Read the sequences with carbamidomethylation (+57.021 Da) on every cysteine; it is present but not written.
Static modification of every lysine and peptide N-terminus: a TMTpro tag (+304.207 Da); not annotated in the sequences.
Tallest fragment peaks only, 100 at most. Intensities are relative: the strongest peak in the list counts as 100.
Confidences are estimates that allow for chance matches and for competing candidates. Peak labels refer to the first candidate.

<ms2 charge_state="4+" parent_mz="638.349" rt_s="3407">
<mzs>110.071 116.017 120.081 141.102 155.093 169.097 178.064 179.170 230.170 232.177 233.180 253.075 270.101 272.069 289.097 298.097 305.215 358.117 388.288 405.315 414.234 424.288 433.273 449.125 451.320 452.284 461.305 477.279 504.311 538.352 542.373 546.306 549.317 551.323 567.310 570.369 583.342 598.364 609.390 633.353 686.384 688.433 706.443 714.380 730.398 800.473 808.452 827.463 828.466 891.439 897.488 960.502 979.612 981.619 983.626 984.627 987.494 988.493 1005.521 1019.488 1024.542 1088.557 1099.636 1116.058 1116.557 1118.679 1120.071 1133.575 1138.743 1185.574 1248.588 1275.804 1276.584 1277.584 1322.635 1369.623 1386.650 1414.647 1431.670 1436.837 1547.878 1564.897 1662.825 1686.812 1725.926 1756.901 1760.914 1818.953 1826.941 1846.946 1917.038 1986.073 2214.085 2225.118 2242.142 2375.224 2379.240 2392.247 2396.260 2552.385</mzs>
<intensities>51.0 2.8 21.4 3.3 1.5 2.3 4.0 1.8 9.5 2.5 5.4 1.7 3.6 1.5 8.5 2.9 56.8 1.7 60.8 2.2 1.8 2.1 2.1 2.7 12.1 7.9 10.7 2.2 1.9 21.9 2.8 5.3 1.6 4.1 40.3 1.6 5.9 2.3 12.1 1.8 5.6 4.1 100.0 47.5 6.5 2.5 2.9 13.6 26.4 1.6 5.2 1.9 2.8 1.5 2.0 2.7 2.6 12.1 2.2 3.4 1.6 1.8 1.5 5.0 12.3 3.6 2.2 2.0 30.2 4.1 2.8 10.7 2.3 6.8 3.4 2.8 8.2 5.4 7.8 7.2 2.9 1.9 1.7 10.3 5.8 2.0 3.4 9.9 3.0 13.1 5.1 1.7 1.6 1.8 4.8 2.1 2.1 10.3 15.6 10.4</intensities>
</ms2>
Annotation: 110.071 (immonium H); 120.081 (immonium F); 141.102 (internal PA-CO); 169.097 (internal PA); 270.101 (internal CH-CO); 289.097 (internal CQ); 298.097 (internal CH); 305.215 (cleaved tag); 424.288 (a1); 449.125 (internal CQC); 451.320 (y1); 452.284 (b1); 538.352 (y2); 542.373 (internal HK-CO); 567.310 (b2); 570.369 (internal HK); 609.390 (y3); 686.384 (a3); 688.433 (y4-H2O); 706.443 (y4); 714.380 (b3); 730.398 (internal CHK); 827.463 (b4); 987.494 (b5); 1138.743 (y5); 1275.804 (y6); 1826.941 (b9-H2O)
Likeliest peptide: FDFLCQCHKPASK (very high)
PTMs: only the fixed ones; Molecular formula: C96[13C]21H183N23[15N]6O29S2; Calculated mass: 2549.3705 Da; Intensity explained: 55%; Backbone bonds with an ion: 11 of 12; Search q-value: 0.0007; From protein: Obg-like ATPase 1 (Ola1, A0JPJ7); Protein's organism: Rattus norvegicus; Neutral mass: 2549.367 Da; Order not fixed by the main ion series: Q6-C7

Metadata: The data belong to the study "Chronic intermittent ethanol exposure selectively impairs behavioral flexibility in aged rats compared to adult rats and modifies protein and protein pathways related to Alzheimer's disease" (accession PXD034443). The origin of the sample is Rattus norvegicus. Sample details: material: hippocampus; time: young adult (8 weeks old at start); tmt mix: ethanol gavage and water gavage rats; fraction: 20. The proteins had been digested by trypsin. The mass spectrometer was Q Exactive HF.